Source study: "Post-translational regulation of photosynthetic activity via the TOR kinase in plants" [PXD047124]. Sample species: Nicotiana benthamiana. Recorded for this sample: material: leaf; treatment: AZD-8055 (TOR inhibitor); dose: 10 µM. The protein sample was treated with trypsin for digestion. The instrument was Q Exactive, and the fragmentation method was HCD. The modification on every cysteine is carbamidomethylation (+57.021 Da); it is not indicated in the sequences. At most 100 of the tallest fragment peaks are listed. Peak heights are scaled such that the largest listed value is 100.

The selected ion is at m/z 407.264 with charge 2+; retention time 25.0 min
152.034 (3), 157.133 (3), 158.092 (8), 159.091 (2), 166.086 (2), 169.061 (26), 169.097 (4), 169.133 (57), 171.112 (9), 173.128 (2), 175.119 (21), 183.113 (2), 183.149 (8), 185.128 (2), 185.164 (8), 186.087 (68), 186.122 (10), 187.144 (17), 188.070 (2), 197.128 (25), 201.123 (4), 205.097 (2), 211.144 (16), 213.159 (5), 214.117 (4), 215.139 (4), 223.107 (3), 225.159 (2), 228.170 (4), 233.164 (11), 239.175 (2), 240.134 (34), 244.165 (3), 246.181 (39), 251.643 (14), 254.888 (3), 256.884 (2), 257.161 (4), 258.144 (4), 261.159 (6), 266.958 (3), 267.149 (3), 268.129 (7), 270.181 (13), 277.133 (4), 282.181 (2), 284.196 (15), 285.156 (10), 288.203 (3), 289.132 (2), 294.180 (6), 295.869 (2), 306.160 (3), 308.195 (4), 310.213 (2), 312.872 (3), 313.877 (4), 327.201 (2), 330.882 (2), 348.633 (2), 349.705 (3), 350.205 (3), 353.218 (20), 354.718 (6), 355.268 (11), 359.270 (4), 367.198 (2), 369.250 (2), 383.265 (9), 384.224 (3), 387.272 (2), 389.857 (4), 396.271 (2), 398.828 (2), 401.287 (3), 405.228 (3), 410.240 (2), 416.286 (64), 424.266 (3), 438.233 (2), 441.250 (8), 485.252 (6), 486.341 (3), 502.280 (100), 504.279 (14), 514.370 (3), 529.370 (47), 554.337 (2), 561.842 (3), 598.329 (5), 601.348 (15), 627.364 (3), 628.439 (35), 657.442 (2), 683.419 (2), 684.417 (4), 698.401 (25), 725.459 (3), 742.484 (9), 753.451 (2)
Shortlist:
1. ANVLGIVK (near certain, 99%)
Modifications: none
Calculated mass: 812.5120 Da
Share of listed intensity explained: 38%
Backbone bonds with an ion: 5 of 7
Measured neutral mass: 812.513 Da
Matched peaks:
186.087 → b2
416.286 → y4
529.370 → y5
246.181 → y2
628.439 → y6
169.061 → b2-NH3
284.196 → int. LGI
270.181 → int. VLG
285.156 → b3
383.265 → int. VLGI
742.484 → y7
158.092 → a2
268.129 → b3-NH3
228.170 → y2-H2O
257.161 → a3
384.224 → int. NVLG
725.459 → y7-NH3
438.233 → b5-NH3
327.201 → int. NVL